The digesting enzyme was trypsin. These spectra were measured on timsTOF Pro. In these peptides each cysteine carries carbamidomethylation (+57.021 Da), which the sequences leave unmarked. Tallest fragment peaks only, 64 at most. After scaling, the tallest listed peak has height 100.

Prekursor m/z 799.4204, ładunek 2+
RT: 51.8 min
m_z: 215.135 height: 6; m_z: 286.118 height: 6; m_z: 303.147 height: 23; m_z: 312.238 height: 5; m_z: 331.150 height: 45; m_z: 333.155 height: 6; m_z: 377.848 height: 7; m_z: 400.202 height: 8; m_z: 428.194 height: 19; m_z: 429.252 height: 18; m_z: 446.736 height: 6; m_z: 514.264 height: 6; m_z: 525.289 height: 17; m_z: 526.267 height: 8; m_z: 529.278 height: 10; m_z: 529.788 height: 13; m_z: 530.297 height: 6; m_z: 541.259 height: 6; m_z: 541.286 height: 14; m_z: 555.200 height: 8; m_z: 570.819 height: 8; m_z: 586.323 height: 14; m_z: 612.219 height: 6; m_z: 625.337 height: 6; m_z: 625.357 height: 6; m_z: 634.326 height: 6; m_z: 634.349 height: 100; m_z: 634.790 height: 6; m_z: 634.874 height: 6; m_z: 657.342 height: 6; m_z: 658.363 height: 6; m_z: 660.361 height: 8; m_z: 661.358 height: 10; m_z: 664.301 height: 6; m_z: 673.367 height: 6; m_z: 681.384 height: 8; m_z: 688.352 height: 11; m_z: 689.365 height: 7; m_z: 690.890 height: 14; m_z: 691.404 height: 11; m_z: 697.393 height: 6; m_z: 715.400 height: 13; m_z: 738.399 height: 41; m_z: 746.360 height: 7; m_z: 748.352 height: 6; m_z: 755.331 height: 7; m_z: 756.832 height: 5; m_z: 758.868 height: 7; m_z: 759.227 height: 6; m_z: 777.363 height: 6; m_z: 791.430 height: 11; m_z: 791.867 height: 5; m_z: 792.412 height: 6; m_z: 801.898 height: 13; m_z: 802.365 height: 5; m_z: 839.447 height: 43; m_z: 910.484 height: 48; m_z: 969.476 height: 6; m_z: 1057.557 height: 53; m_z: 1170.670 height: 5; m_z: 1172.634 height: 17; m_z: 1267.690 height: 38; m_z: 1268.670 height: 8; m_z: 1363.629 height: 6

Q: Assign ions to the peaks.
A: 303.147 a3, 331.150 b3, 400.202 a4, 428.194 b4, 429.252 internal-PIFA, 446.736 y10-18^2, 525.289 y5, 529.278 y11^2, 530.297 internal-PIFAT, 541.286 b5, 625.337 y13-18^2, 634.349 y13^2, 681.384 y7, 688.352 b6, 690.890 y14^2, 738.399 y8, 839.447 y9, 910.484 y10, 1057.557 y11, 1267.690 y13

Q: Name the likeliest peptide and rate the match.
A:
- CGIPIFATGGVGGVHR [0.99]

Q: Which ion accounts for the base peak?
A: The annotation at m/z 634.349 is y13^2, which stands for the last 13 residues (PIFATGGVGGVHR), charge 2+.

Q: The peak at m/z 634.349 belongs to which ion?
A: m/z 634.349, ion y13^2, the last 13 residues (PIFATGGVGGVHR), charge 2+.

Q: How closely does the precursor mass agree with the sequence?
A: Calculated m/z 799.4170 implies an error of +4.2 ppm.

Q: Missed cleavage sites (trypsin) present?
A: Missed sites: 0.